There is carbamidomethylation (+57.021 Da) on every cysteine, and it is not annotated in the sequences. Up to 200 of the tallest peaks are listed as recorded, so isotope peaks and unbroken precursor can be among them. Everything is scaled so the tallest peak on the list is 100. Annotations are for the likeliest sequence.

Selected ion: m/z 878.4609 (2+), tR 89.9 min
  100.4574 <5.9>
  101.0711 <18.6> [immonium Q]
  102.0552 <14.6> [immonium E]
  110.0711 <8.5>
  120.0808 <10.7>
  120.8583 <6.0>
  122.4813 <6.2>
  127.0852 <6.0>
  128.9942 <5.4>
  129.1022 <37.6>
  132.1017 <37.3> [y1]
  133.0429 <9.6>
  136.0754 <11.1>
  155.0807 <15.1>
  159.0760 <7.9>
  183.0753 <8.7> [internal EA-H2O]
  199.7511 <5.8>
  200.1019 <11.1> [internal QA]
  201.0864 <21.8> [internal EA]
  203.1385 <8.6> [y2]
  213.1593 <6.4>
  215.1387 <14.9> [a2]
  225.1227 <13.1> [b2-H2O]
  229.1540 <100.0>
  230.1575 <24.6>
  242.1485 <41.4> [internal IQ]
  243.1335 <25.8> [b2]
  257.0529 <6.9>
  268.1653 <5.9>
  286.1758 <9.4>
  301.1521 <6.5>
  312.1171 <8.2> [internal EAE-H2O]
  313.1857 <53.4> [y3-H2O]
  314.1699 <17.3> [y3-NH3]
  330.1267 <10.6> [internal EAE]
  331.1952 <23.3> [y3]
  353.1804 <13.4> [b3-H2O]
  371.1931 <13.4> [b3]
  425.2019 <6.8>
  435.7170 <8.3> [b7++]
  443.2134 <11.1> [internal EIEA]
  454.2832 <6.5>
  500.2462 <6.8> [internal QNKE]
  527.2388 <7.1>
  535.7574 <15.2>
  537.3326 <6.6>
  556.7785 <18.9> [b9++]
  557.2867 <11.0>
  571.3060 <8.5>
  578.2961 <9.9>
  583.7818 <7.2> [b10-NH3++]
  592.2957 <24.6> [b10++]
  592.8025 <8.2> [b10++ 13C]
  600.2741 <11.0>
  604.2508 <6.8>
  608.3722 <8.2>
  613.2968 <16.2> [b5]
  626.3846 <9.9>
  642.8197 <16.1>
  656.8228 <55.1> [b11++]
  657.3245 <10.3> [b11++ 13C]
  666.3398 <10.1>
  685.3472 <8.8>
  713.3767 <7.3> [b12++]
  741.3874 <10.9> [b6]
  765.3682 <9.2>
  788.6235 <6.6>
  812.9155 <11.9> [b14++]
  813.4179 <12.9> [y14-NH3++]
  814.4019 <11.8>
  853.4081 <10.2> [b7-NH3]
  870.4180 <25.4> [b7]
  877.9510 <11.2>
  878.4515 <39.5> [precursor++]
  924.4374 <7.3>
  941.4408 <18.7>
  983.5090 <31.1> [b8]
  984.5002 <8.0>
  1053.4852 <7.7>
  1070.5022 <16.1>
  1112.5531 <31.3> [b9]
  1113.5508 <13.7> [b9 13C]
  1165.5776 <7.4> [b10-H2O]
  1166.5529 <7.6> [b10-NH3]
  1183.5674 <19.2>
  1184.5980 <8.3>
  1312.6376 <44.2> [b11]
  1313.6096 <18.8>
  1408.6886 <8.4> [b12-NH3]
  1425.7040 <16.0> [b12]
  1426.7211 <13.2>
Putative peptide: LEQQNKEIEAEIQAL
Estimated confidence: firm
Modifications: none | Chemical formula: C75H126N20O28 | Mass error: +1.3 ppm | Intensity explained: 57% | Cleavages seen: 12 of 14 | Source protein: Neurofilament medium polypeptide (NEFM, P07197) | Location: 122-136 | Organism: Homo sapiens | Measured neutral mass: 1754.907 Da | Order taken from the database: L1-E2, Q4-N5

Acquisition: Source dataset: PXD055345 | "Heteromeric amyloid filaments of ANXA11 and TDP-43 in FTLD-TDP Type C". This sample is of Homo sapiens origin. Conditions of this sample: material: prefrontal cortex, sarkosyl-insoluble filament extract; clinical group: FTLD-TDP type C; extract: sarkosyl-insoluble, chymotrypsin digest; fraction: 5. Enzyme used for proteolysis: chymotrypsin. Instrument: Q Exactive Plus (fragmentation by HCD).